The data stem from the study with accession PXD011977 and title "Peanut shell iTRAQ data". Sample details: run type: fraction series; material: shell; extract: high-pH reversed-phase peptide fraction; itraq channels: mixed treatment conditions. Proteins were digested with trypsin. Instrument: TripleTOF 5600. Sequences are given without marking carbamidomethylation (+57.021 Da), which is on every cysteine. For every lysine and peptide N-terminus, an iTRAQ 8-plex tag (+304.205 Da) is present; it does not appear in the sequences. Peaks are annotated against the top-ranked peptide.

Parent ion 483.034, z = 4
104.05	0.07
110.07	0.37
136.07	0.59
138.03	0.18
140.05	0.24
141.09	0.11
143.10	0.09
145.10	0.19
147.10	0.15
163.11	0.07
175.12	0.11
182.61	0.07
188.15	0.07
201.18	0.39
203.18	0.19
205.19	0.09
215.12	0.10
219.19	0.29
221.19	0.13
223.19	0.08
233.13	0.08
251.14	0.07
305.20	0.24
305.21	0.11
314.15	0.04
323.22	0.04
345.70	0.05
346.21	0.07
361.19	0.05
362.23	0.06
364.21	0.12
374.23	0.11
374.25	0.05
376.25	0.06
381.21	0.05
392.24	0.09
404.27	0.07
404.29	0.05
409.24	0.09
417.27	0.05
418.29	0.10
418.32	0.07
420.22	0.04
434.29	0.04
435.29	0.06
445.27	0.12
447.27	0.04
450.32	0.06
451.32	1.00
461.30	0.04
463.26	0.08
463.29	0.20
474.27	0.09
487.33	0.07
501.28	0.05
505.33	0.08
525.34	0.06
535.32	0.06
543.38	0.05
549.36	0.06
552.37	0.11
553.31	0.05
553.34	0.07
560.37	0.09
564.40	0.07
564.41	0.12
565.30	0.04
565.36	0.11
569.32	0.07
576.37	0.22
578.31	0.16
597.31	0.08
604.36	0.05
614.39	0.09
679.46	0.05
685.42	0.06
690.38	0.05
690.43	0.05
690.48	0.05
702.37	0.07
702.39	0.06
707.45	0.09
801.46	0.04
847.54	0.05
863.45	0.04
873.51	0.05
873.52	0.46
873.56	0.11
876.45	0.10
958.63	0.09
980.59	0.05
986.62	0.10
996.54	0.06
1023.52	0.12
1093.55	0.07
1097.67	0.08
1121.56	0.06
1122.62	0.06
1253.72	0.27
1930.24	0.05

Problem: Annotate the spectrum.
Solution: {"intact tag": 305.21, "b3++": 345.70, "b4++": 381.21, "y5++": 404.27, "y1-NH3": 434.29, "y1": 451.32, "a2": 525.34, "b2-H2O": 535.32, "y2": 552.37, "b2": 553.34, "b8++": 597.31, "b3": 690.38, "b5": 876.45, "b6": 1023.52}

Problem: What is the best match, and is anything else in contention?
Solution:
1) TFHAN[Deamidated]FVAAITK (0.98)

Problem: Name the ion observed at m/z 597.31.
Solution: That peak, m/z 597.31, is b8++: the first 8 residues (TFHANFVA), charge 2+.

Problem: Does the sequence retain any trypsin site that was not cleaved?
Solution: It has none.

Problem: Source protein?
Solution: Peroxidase (Ahy_B05g079661, A0A444ZAI4), residues 294 to 305; it is shared, with other genes numbering 1.

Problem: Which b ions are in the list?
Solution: b2, b3, b4, b5, b6 and b8.